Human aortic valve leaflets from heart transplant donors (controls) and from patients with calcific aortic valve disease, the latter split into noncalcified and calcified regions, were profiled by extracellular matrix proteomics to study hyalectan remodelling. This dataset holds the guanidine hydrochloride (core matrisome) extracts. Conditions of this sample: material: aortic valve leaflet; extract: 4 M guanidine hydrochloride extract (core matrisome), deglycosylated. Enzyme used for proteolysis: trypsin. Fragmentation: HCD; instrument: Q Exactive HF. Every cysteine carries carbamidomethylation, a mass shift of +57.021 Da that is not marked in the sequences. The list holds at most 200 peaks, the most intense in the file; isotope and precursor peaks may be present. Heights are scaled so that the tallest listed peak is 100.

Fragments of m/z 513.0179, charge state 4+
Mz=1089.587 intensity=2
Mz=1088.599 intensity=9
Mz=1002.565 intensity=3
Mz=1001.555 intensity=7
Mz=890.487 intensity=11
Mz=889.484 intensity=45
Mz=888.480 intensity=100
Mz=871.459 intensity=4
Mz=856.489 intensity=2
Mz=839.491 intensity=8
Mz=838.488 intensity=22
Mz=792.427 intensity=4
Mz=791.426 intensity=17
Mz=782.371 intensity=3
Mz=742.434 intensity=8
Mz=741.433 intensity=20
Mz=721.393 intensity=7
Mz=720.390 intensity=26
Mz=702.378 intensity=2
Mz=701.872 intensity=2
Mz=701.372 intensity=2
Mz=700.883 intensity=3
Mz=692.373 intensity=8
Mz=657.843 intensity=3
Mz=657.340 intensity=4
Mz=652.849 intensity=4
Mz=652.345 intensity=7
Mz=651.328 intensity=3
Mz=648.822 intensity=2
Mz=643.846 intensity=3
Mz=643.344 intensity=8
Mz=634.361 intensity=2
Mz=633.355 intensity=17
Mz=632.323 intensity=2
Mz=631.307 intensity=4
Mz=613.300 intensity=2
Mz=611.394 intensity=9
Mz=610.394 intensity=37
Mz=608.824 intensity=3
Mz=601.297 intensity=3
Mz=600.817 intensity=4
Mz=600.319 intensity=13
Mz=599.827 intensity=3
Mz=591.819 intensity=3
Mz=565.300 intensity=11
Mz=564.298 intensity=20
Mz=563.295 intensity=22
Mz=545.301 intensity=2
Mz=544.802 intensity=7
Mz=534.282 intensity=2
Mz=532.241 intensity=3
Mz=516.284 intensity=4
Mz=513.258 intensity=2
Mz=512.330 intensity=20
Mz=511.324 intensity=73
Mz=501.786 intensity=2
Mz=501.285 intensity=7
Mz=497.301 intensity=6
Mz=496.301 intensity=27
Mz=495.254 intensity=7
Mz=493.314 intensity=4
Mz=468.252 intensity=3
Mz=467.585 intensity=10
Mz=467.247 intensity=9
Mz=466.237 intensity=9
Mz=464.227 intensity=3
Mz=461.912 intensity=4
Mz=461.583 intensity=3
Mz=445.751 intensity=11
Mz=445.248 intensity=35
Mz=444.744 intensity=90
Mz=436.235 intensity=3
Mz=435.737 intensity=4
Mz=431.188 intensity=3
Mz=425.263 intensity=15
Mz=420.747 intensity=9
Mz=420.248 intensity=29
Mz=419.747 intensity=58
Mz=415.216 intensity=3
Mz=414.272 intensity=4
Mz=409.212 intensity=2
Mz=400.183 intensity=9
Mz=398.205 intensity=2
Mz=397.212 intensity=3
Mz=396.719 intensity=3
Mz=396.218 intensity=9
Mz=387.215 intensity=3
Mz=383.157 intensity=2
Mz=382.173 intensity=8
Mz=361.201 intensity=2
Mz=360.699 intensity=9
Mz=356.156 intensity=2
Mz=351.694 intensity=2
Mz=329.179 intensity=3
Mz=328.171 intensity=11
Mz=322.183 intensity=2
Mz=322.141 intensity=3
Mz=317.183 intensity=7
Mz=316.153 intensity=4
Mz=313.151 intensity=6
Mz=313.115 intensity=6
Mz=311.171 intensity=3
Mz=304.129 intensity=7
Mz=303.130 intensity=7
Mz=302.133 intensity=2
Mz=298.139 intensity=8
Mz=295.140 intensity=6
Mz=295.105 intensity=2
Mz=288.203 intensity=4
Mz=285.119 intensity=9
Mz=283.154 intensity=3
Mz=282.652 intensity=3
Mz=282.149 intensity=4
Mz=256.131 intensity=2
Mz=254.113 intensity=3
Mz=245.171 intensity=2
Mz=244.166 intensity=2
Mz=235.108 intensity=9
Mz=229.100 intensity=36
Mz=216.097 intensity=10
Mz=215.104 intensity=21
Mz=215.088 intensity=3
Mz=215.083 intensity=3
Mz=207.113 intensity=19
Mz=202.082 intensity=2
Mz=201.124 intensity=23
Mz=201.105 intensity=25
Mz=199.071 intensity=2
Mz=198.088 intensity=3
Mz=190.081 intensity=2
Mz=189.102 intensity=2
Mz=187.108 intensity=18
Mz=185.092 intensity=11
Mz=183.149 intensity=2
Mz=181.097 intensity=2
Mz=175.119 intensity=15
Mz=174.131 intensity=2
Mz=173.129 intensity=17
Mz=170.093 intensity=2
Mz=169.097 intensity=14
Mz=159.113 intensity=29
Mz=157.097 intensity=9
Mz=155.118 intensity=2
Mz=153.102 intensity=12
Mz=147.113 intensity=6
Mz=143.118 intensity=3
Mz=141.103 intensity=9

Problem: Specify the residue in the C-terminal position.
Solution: Arginine [R].

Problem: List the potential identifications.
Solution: VDLSFSPSQSLPASHAHLR 99%

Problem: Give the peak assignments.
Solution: [(888.480, "y8"), (444.744, "y8(2+)"), (889.484, "y8+i"), (445.248, "y8(2+)+i"), (496.301, "y4"), (720.390, "y6"), (201.124, "int. LS"), (215.104, "b2"), (207.113, "int. SF-CO"), (187.108, "a2"), (791.426, "y7"), (633.355, "y5"), (173.129, "int. LS-CO"), (425.263, "y3"), (175.119, "y1"), (169.097, "int. PA"), (600.319, "y11-NH3(2+)"), (445.751, "y8(2+)+2i"), (890.487, "y8+2i"), (185.092, "int. SP"), (467.585, "y13(3+)"), (216.097, "int. SQ"), (400.183, "int. SPSQ"), (360.699, "y6(2+)"), (396.218, "y7(2+)"), (235.108, "int. SF"), (157.097, "int. SP-CO"), (1088.599, "y10"), (285.119, "int. SQS-H2O"), (141.103, "int. PA-CO"), (298.139, "int. DLS-H2O"), (643.344, "y12-H2O(2+)"), (303.130, "int. SQS"), (721.393, "y6+i"), (652.345, "y12(2+)"), (1001.555, "y9"), (501.285, "y9(2+)"), (304.129, "int. SFS-H2O"), (317.183, "y5(2+)"), (544.802, "y10(2+)"), (497.301, "y4+i"), (313.151, "int. PSQ"), (295.140, "int. PSQ-H2O"), (792.427, "y7+i"), (871.459, "y8-NH3"), (316.153, "int. DLS"), (435.737, "y8-H2O(2+)"), (652.849, "y12(2+)+i"), (631.307, "b6-H2O"), (600.817, "y11-NH3(2+)+i"), (288.203, "y2"), (322.141, "int. SFS"), (311.171, "int. QSL-H2O"), (329.179, "int. QSL"), (397.212, "b4-H2O"), (415.216, "b4"), (198.088, "int. SQ-H2O"), (436.235, "y8-H2O(2+)+i"), (387.215, "y7-H2O(2+)"), (643.846, "y12-H2O(2+)+i"), (396.719, "y7(2+)+i"), (1002.565, "y9+i"), (464.227, "int. PASHA"), (599.827, "y11-H2O(2+)"), (545.301, "y10(2+)+i"), (634.361, "y5+i"), (501.786, "y9(2+)+i"), (256.131, "int. PAS"), (361.201, "y6(2+)+i"), (351.694, "y6-H2O(2+)"), (174.131, "int. LS-CO+i")]
Looks chimeric with: SVPMVPPGIK, charge 2, m/z 512.80; its peaks: y1 147.113, y4 414.272, y5 511.324, y6 610.394, y7 741.433, y8 838.488